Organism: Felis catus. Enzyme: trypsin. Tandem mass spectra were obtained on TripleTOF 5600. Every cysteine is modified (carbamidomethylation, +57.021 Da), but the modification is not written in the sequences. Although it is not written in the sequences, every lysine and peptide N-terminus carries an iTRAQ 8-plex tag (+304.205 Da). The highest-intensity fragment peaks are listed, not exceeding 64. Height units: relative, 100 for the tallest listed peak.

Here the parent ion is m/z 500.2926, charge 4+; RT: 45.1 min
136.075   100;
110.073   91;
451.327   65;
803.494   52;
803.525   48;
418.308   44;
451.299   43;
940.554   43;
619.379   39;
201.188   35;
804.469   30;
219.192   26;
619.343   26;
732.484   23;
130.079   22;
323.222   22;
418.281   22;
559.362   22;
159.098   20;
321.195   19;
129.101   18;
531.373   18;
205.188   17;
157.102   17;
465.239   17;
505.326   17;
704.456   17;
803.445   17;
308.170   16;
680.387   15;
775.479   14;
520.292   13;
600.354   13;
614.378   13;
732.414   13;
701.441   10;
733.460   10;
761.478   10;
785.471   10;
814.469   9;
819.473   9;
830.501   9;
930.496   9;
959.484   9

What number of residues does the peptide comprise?
12 amino acid residues.

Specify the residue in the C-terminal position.
K, that is, lysine.

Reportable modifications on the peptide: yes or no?
The answer is no.

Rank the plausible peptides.
LSNLAHVMTLYK 98%

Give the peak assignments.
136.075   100 Y immonium;
110.073   91 H immonium;
451.327   65 y1;
803.494   52 b5;
803.525   48 ?;
418.308   44 ?;
451.299   43 ?;
940.554   43 b6;
619.379   39 b3;
201.188   35 ?;
804.469   30 ?;
219.192   26 ?;
619.343   26 ?;
732.484   23 ?;
130.079   22 ?;
323.222   22 ?;
418.281   22 ?;
559.362   22 ?;
159.098   20 ?;
321.195   19 ?;
129.101   18 ?;
531.373   18 ?;
205.188   17 ?;
157.102   17 ?;
465.239   17 ?;
505.326   17 b2;
704.456   17 ?;
803.445   17 ?;
308.170   16 int(AHV);
680.387   15 ?;
775.479   14 ?;
520.292   13 ?;
600.354   13 ?;
614.378   13 y2;
732.414   13 ?;
701.441   10 ?;
733.460   10 ?;
761.478   10 ?;
785.471   10 b5-H2O;
814.469   9 ?;
819.473   9 ?;
830.501   9 ?;
930.496   9 ?;
959.484   9 ?